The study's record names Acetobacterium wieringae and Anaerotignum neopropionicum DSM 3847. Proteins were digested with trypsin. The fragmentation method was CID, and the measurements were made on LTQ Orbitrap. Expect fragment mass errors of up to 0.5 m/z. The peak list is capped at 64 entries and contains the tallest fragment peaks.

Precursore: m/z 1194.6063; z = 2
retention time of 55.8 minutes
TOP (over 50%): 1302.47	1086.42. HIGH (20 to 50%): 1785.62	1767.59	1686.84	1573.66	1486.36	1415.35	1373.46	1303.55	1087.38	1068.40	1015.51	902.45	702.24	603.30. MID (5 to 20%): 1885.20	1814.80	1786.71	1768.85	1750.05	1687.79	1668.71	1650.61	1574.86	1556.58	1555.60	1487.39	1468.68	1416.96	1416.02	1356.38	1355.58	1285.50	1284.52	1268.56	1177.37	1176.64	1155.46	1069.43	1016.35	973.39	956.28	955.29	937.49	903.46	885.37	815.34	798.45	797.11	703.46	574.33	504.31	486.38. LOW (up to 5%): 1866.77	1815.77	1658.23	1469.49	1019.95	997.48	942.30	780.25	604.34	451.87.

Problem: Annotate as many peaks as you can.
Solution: 504.31 is y4, 603.30 is y5, 902.45 is y8, 1015.51 is y9, 1686.84 is y16, 1814.80 is y17, 574.33 is b6, 973.39 is b10, 1373.46 is b14, 1785.62 is b18, 997.48 is y9-H2O, 797.11 is b8-H2O, 955.29 is b10-H2O, 1068.40 is b11-H2O, 1155.46 is b12-H2O, 1355.58 is b14-H2O, 1556.58 is b16-NH3, 1668.71 is b17-H2O, 1767.59 is b18-H2O, 1768.85 is b18-NH3, 1866.77 is b19-H2O, 702.24 is y6 or b7, 798.45 is y7-NH3 or b8-NH3, 815.34 is y7 or b8, 1086.42 is b11 or y10, 1284.52 is b13-H2O or y12-H2O, 1302.47 is y12 or b13, 1468.68 is b15-H2O or y14-H2O, 1486.36 is b15 or y14, 1573.66 is y15 or b16, 604.34 is y5 isotope, 903.46 is y8 isotope, 1016.35 is y9 isotope, 1687.79 is y16 isotope, 1786.71 is b18 isotope, 1815.77 is y17 isotope

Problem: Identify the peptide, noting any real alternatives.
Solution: SGDAQDQLSAISEALSLVVENNK - almost certain

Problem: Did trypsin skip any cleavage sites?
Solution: No, none.

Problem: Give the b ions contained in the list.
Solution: b6, b10, b14 and b18.